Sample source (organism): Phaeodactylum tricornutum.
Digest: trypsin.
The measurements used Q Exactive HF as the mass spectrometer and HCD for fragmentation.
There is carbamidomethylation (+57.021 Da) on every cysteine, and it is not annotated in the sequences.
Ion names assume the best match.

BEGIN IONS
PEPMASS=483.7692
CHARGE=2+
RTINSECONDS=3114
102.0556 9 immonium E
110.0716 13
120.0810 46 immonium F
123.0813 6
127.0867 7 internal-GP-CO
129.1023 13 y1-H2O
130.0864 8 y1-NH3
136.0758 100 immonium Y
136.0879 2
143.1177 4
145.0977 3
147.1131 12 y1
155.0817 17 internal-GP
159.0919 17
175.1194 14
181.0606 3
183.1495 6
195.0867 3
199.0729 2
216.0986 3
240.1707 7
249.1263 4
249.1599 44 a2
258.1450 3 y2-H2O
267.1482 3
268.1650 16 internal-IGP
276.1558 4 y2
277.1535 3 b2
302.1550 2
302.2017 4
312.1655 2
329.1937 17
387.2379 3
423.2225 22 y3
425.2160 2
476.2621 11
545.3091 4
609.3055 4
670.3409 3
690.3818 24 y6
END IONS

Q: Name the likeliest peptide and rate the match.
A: YIGPIFEK (prob. 90%)

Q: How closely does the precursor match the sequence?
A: The deviation from the calculated m/z of 483.7684 is +1.7 ppm.

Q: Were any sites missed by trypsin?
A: There are none.

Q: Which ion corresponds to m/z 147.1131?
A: You are looking at y1 at m/z 147.1131, which corresponds to the last residue (K), charge 1+.